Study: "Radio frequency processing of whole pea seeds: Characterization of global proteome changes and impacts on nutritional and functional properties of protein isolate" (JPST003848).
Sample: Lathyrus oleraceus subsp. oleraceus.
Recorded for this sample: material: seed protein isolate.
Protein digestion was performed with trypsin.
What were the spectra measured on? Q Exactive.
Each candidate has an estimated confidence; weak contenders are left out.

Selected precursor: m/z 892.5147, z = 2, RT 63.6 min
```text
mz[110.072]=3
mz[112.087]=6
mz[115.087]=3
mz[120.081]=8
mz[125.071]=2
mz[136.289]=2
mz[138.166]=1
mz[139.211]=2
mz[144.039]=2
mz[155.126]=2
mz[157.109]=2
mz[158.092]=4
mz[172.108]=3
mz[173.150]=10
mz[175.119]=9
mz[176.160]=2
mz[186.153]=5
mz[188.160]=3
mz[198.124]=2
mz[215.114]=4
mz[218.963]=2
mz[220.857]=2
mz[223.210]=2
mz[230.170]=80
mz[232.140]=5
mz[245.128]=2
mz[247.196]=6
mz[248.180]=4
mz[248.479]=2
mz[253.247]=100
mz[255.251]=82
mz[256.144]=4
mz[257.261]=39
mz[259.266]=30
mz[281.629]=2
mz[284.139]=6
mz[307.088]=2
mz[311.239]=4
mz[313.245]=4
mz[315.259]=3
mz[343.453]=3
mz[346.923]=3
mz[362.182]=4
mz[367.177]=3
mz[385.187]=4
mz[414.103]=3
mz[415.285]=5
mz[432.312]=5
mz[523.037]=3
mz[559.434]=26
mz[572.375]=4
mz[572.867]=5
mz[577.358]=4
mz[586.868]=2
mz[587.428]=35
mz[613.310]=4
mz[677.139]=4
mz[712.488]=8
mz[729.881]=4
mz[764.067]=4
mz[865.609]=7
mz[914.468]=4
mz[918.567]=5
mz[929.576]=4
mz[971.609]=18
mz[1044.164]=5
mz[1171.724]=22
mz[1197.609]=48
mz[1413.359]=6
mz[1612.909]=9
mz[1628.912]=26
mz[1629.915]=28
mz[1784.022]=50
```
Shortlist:
  (tmt)-K(tmt)PWTLSFSFGR	99%
Modifications: a TMT 6/10/11-plex tag on the N-terminus and a TMT 6/10/11-plex tag on K1 | Precursor error: -2.1 ppm | Intensity explained: 41%
Fragment annotation: imm(R-NH3) 112.087, imm(F) 120.081, y1-H2O 157.109, y1-NH3 158.092, y1 175.119, y2-NH3 215.114, intact tag 230.170, y2 232.140, y3-NH3 362.182, internal PWT-H2O 367.177, internal PWT 385.187, a1 559.434, b6-H2O^2+ 577.358, b1 587.428, y5 613.310, y8 914.468, b4 971.609, b6 1171.724, y10 1197.609, precursor 1784.022